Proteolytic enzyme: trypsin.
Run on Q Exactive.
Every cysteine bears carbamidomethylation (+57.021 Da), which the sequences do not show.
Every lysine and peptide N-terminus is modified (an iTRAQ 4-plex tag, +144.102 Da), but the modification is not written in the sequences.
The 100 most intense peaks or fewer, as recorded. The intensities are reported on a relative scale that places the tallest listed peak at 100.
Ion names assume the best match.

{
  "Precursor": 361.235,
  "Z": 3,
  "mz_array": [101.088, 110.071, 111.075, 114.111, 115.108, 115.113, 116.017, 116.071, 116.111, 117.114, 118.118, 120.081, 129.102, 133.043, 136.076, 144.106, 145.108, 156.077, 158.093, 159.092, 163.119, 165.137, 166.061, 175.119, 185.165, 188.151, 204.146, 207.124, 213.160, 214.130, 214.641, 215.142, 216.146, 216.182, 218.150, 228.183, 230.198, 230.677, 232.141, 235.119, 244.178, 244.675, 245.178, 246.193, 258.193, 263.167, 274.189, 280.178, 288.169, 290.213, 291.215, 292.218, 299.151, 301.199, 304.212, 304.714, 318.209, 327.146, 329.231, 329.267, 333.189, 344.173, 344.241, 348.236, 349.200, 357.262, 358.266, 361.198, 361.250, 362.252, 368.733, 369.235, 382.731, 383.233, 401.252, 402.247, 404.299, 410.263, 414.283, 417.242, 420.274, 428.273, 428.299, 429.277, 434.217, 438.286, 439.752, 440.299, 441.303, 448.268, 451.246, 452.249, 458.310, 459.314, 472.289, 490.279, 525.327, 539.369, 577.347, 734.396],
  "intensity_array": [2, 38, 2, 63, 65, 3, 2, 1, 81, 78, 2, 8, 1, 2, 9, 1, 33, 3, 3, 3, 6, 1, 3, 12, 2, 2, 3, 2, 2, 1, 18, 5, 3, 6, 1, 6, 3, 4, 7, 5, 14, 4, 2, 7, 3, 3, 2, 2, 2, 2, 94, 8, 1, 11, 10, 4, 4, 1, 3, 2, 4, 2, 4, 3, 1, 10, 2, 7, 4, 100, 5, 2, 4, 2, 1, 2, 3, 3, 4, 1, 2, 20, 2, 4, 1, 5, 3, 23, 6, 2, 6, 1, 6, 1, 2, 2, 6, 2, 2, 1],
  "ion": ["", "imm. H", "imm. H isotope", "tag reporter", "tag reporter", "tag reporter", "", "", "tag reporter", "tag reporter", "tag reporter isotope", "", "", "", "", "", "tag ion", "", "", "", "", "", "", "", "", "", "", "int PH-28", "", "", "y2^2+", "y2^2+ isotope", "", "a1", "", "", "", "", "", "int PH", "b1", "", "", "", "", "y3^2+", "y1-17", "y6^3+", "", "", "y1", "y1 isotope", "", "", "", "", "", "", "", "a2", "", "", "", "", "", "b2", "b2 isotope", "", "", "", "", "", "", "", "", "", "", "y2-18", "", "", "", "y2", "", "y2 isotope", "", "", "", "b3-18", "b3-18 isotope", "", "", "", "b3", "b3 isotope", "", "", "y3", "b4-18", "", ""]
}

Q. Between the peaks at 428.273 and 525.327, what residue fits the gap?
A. The gap amounts to 97.054; the matching residue is proline (P) at residue mass 97.053.

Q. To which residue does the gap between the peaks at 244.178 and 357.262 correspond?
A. Observed 113.084, residue mass 113.084, matched to leucine or isoleucine (L/I).

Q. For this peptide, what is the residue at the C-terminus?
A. K, lysine.

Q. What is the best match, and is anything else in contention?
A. VITVPHK
ID confidence: very high, 98%